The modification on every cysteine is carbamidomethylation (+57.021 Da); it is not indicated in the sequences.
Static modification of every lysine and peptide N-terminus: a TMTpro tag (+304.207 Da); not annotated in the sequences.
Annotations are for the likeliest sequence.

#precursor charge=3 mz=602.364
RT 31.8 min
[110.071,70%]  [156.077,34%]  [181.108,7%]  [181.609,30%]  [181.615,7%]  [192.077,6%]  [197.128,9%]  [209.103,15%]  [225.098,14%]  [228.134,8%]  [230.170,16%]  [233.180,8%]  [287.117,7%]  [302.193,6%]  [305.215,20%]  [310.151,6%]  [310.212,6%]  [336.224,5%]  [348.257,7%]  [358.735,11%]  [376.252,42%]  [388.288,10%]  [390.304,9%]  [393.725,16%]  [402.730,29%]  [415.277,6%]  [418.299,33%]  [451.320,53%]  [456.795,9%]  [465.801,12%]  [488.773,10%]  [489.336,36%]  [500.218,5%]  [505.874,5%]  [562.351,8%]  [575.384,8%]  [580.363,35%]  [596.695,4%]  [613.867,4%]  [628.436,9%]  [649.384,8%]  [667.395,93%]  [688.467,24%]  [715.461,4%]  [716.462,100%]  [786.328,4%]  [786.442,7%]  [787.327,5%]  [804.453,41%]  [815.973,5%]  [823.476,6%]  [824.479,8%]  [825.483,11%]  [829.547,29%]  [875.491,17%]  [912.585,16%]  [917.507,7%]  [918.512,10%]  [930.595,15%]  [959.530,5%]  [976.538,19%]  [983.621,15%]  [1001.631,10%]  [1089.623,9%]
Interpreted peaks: {"y_1 +K": 451.32, "y_2 +E": 580.36, "y_3 +S": 667.40, "y_4 +H": 804.45, "y_4++": 402.73, "y_5 +A": 875.49, "y_6 +T": 976.54, "y_6++": 488.77, "y_7 +I": 1089.62, "b_1 +A": 376.25, "b_2 +L": 489.34, "b_4 +NI": 716.46, "b_5 +I": 829.55, "b_6 +T": 930.60, "b_7 +A": 1001.63, "y_2-H2O": 562.35, "y_3-H2O": 649.38, "y_4-H2O": 786.44, "y_4-H2O++": 393.73, "b_6-H2O": 912.59, "b_7-H2O": 983.62, "a_1": 348.26, "a_3": 575.38, "a_4": 688.47, "AH-CO internal": 181.11, "AH internal": 209.10, "HS internal": 225.10, "LN internal": 228.13, "TAH internal": 310.15, "immonium H": 110.07, "whole tag": 305.22}
Top candidate: ALNIITAHSEK (confidence 99%)
Modified residues: only the fixed ones
Chemical formula: C68[13C]14H139N17[15N]4O23
Bonds covered: 9 of 10
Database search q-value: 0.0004
Taxon: Homo sapiens
Precursor neutral mass: 1804.070 Da
Peptide ends: one end was not made by the enzyme

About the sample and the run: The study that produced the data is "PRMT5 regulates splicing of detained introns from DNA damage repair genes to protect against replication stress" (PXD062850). Taxon: Homo sapiens. Conditions of this sample: material: Merkel cell carcinoma cells. Cleavage enzyme: trypsin. MS/MS on Orbitrap Eclipse, fragmentation by HCD.